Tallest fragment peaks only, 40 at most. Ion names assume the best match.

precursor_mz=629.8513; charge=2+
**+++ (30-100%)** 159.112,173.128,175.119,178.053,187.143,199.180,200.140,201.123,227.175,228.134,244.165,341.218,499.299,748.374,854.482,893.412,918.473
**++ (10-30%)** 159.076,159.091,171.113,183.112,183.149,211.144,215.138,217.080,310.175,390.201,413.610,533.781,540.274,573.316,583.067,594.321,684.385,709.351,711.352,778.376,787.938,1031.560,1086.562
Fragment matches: 175.119 -> y1; 748.374 -> y6; 918.473 -> y8; 1031.560 -> y9; 228.134 -> b2; 341.218 -> b3; 499.299 -> y4-CH4SO; 854.482 -> y8-CH4SO; 200.140 -> a2
What it could be:
1. NLLGLGQQM[Oxidation]LR (90%)
PTMs: oxidation on M9
Elemental formula: C53H95N17O16S
Calculated monoisotopic mass: 1257.6863 Da
Intensity explained: 42%
Cleavages seen: 4 of 10
Source protein: High affinity cationic amino acid transporter 1 (Slc7a1, Q09143)
Taxon: Mus musculus
Precursor neutral mass: 1257.688 Da

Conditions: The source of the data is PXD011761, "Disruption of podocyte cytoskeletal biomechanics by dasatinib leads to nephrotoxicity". The biological source of the sample is Mus musculus. Digestion: trypsin. Measurements were performed with Q Exactive as the instrument.